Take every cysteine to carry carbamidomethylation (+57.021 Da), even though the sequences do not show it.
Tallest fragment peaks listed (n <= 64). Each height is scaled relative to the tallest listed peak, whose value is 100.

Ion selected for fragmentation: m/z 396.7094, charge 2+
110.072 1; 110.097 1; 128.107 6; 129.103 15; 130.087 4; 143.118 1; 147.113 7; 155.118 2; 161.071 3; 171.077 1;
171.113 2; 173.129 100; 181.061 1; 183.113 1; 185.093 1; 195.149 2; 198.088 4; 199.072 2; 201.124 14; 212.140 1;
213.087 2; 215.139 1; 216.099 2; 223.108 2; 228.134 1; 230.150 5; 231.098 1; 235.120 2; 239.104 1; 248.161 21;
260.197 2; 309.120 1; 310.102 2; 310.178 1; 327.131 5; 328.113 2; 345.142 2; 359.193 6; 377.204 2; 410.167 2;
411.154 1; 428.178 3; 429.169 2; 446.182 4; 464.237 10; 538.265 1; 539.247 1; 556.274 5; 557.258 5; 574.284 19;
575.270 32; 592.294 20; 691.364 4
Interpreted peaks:
129.103  y1-H2O+
130.087  y1-NH3+
147.113  y1+
173.129  a2+
183.113  b2-H2O+
198.088  int. QS-H2O
201.124  b2+
213.087  int. ET-H2O
216.099  int. QS
228.134  int. VQ
230.150  y2-H2O+
231.098  int. ET
248.161  y2+
327.131  int. QSE-H2O
345.142  int. QSE
359.193  y3-H2O+
377.204  y3+
464.237  y4+
574.284  y5-H2O+
575.270  y5-NH3+
592.294  y5+
691.364  y6+
ID: TVQSETK (confidence 99%)
Modifications: none; Chemical formula: C32H57N9O14; Monoisotopic mass: 791.4025 Da; Intensity explained: 81%; Cleavages seen: 6 of 6; Observed mass: 791.404 Da; Residues the ladder does not order: none

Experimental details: Sample: Homo sapiens. Fragmentation was done with HCD.